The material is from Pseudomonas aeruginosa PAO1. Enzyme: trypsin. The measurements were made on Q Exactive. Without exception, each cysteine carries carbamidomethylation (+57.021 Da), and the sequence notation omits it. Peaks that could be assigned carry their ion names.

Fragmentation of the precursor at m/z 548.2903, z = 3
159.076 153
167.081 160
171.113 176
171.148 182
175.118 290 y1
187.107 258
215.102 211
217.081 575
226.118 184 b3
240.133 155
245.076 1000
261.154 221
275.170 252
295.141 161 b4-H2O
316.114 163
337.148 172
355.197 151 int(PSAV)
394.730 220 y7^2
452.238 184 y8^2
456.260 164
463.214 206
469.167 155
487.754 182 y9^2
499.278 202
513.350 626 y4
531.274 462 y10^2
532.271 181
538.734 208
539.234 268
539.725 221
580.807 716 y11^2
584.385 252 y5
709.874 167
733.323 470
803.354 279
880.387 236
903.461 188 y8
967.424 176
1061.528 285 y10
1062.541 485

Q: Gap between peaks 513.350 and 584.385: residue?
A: They sit 71.035 apart, and that matches alanine (A) (residue mass 71.037).

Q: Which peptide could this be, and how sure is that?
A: AGPSAVVSADGM[Oxidation]APLKR 99%

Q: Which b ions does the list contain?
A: b3.

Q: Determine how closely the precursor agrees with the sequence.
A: The computed m/z is 548.2909; the error is therefore -1.1 ppm.

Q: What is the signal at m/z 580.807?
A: The peak at m/z 580.807 is y11^2: the last 11 residues (VSADGMAPLKR), charge 2+.

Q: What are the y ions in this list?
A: y1, y4, y5, y7, y8, y9, y10 and y11.